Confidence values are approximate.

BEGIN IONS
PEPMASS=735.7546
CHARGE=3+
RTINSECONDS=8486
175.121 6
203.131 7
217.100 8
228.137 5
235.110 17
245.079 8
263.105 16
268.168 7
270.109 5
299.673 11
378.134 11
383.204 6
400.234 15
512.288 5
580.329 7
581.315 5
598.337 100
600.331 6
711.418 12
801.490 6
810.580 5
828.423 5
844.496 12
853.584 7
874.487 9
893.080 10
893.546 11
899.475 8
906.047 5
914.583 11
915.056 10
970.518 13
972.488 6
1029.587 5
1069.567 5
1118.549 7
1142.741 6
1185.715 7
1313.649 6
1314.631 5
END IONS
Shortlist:
  FDDPGLMLMGFKPLVLLKK[Carbamyl] (15%)
  FDDPGLMLMGFKPLVLLK[Carbamyl]K (10%)
  FDDPGLMLMGFK[Carbamyl]PLVLLKK (5%)
The site of the modification is ambiguous.
Precursor neutral mass: 2204.242 Da
Ions assigned (first sequence): a2 at 235.110 | b2 at 263.105 | b3 at 378.134 | y7 at 853.584 | y16-NH3++ at 906.047 | y18++ at 1029.587

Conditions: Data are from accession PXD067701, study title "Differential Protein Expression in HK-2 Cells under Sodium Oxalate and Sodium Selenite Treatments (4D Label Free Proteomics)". Sample: Homo sapiens. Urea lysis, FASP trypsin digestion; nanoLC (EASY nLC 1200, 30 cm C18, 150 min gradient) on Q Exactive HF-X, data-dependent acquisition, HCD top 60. Digest: trypsin. The peptide ions were fragmented by HCD.